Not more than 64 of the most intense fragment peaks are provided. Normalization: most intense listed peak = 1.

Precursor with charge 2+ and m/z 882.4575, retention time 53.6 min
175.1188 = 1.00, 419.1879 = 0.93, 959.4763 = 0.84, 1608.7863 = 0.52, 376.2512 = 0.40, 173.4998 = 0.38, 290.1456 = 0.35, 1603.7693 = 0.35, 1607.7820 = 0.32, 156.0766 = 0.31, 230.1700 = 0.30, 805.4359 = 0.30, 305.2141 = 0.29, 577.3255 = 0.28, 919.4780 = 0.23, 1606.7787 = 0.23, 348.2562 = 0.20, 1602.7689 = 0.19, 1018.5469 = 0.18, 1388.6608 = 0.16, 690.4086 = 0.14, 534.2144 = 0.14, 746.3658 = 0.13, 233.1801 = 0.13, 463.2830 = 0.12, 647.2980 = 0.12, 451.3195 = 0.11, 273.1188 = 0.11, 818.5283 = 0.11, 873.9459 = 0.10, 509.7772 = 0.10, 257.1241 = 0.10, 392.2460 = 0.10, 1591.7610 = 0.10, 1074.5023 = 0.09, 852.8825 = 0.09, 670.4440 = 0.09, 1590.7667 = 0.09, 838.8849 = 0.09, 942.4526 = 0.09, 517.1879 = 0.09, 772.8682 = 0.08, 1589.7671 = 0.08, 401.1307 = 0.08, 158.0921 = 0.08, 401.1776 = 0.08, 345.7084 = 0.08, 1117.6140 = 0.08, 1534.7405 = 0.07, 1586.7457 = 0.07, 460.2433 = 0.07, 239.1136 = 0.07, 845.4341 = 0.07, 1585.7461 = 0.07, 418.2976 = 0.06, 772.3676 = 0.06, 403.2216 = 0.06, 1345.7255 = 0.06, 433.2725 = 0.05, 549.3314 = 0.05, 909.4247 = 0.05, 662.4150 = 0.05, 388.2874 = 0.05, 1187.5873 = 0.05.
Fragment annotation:
175.1188  y1
290.1456  y2
419.1879  y3
534.2144  y4
647.2980  y5
746.3658  y6
845.4341  y7
959.4763  y8
1074.5023  y9
1187.5873  y10
1388.6608  y12
376.2512  b1
463.2830  b2
577.3255  b3
690.4086  b4
805.4359  b5
919.4780  b6
1018.5469  b7
1117.6140  b8
1345.7255  b10
158.0921  y1-NH3
273.1188  y2-NH3
401.1776  y3-H2O
517.1879  y4-NH3
942.4526  y8-NH3
348.2562  a1
549.3314  a3
662.4150  a4
873.9459  precursor-NH3²⁺
305.2141  cleaved tag
Putative peptide: (+304.21)-ASNIDNVVLDEDR, high, 99%
Elemental formula: C67[13C]7H123N19[15N]2O28 | Calculated monoisotopic mass: 1762.9022 Da | Precursor mass error: -1.0 ppm | Intensity explained: 59% | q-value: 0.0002 | Protein match: Transcription elongation factor SPT5 (Supt5h, A0A8I5ZR84) | Species: Rattus norvegicus | Stretches of unproven order: none

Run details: The sample derives from Rattus norvegicus. Recorded for this sample: material: whole brain. Digestion was done with trypsin. Instrument: Orbitrap Fusion (fragmentation by HCD).